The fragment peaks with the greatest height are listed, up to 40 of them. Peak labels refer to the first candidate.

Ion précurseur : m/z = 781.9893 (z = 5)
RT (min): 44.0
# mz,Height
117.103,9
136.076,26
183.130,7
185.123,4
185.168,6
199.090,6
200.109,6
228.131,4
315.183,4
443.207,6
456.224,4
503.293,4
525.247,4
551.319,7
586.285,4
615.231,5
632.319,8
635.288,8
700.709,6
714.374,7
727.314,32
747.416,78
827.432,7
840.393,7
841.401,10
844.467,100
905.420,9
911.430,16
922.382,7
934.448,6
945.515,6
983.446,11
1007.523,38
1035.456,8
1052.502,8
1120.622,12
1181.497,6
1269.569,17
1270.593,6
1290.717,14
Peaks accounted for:
y4	503.293
y6	747.416
y7	844.467
y8	1007.523
y9	1120.622
y11	1290.717
b6	727.314
b7	840.393
b8	911.430
b8++	456.224
b12	1269.569
b12++	635.288
y7-NH3	827.432
imm(Y)	136.076
Assignment: VHDDM(+15.99)LLAASEALAAQVSQENYDKGLIYPPFTNIR
Conf.: 90%
Mods: oxidation on M5
Formula: C173H269N45O56S
Precursor error: -5.2 ppm
Intensity explained: 68%
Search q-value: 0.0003
Protein match: Malic enzyme (E6C27_scaffold82G003800, A0A5A7VH34)
Location: 510-544
Species: Cucumis melo
Neutral mass: 3904.910 Da
Order not fixed by the main ion series: V1-L6, A9-A12, L13-K24, G25-L26, P30-F31, T32-R35

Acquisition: The sample analysed here came from Cucumis melo var. momordica. Peptides were produced with trypsin as the protease. The instrument in this experiment was TripleTOF 5600.